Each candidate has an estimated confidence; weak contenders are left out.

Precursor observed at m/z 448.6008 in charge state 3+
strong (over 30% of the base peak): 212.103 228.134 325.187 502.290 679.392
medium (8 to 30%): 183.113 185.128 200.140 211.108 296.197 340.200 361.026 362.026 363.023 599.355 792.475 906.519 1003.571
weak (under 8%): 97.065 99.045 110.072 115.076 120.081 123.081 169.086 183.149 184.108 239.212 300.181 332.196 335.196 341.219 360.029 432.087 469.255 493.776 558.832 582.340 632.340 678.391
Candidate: LNIPNIPLHFR[Label:13C(6)15N(4)] (confidence 99%)
Mods: a heavy SILAC label on R11; Elemental formula: C57[13C]6H100N14[15N]4O14; Bonds covered: 9 of 10; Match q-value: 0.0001; Observed mass: 1342.781 Da; Order taken from the database: L1-N2
Identified fragments: y5 at 679.392; b2 at 228.134; internal-PN at 212.103; y8++ at 502.290; internal-NIP at 325.187; a2 at 200.140; b2-NH3 at 211.108; y6 at 792.475; y8 at 1003.571; y7 at 906.519; y5++ at 340.200; y1 at 185.128; y3 at 469.255; y9++ at 558.832; Imm-F at 120.081; y8-NH3++ at 493.776; y4 at 582.340; y2 at 332.196; y8+++ at 335.196; internal-PN-CO at 184.108; b3 at 341.219; Imm-H at 110.072

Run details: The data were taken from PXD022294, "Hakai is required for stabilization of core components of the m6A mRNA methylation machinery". Origin (species): Drosophila melanogaster. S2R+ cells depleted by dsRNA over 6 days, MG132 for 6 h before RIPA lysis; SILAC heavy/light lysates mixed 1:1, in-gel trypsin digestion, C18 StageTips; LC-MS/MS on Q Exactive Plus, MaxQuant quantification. Sample conditions: strain: S2R+; material: cells; silac mix: Hakai knockdown (heavy) vs lacZ control knockdown (light), forward. enzyme=trypsin. Recorded with HCD fragmentation (instrument: Q Exactive Plus).